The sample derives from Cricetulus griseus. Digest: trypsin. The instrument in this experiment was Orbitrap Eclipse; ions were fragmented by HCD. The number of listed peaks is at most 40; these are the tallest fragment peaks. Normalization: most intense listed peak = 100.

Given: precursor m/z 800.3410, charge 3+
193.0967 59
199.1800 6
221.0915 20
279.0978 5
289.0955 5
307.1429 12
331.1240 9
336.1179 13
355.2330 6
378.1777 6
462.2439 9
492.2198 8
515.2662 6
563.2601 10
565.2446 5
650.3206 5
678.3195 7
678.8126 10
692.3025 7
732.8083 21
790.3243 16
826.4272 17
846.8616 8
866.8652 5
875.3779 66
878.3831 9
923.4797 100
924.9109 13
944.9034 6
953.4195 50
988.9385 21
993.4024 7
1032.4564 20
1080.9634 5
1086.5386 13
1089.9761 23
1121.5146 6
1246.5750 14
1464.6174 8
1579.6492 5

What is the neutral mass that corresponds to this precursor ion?
2398.001 Da, found by subtracting 1.00728 from the m/z and multiplying the difference by 3.

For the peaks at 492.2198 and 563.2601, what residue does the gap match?
The residue matching the gap of 71.0403 is alanine (A), residue mass 71.0371.

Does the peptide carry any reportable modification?
Yes, namely carbamidomethylation on C22.

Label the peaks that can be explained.
193.0967 [a2], 221.0915 [b2], 279.0978 [internal-YD], 307.1429 [y2], 331.1240 [internal-DSAG], 336.1179 [b3], 378.1777 [y3], 492.2198 [y4], 563.2601 [y5], 692.3025 [y6], 732.8083 [y13²⁺], 790.3243 [y14²⁺], 846.8616 [y15²⁺], 866.8652 [y16-NH3²⁺], 875.3779 [y16²⁺], 878.3831 [y7], 924.9109 [y17²⁺], 944.9034 [y18-NH3²⁺], 953.4195 [y18²⁺], 988.9385 [y19²⁺], 993.4024 [y8], 1032.4564 [y20²⁺], 1080.9634 [y21-H2O²⁺], 1089.9761 [y21²⁺], 1121.5146 [y9], 1464.6174 [y13], 1579.6492 [y14]

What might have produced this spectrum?
GYDSAGVGLDGGNDKDWEANAC[Carbamidomethyl]K
P(correct): 99%
Likely also present: LLQC[Carbamidomethyl]YPPPEDAAVK (2+), giving 355.2330 [b3], 515.2662 [b4], 826.4272 [y8], 923.4797 [y9], 1086.5386 [y10], 1246.5750 [y11]